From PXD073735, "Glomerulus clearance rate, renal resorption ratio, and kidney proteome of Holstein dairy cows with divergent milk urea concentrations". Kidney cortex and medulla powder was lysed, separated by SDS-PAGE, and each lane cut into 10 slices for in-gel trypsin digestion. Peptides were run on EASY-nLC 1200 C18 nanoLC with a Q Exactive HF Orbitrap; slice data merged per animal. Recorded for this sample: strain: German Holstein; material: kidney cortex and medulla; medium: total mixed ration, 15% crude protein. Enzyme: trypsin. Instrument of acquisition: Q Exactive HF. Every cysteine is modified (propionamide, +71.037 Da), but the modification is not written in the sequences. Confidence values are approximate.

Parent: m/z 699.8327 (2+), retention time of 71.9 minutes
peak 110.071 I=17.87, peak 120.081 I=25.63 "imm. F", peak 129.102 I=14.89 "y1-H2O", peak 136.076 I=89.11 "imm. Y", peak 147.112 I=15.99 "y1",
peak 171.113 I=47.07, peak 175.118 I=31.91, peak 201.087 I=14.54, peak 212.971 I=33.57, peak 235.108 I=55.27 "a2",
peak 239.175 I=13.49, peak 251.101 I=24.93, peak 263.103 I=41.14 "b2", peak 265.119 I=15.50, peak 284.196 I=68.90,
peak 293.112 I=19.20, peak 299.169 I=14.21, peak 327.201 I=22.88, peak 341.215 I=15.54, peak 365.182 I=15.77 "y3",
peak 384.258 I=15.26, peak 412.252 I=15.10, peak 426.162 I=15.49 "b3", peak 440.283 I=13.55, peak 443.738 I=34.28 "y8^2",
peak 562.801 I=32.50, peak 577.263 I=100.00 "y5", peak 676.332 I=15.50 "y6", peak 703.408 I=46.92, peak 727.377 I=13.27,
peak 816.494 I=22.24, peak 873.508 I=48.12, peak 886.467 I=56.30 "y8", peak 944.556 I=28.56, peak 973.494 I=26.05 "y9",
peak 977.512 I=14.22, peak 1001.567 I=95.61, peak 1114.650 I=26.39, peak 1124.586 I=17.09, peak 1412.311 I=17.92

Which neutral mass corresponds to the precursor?
Computed: 1397.651 Da. Method: (m/z − 1.00728) × 2.

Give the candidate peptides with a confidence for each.
DFYSPLVPDSMK, probability 99%
Likely co-fragmented peptide: VAIIGAGISGLASIR (2+, m/z 699.43): 171.113 = b2 | 175.118 = y1 | 284.196 = b3 | 703.408 = y7 | 816.494 = y8 | 873.508 = y9 | 1001.567 = y11 | 1114.650 = y12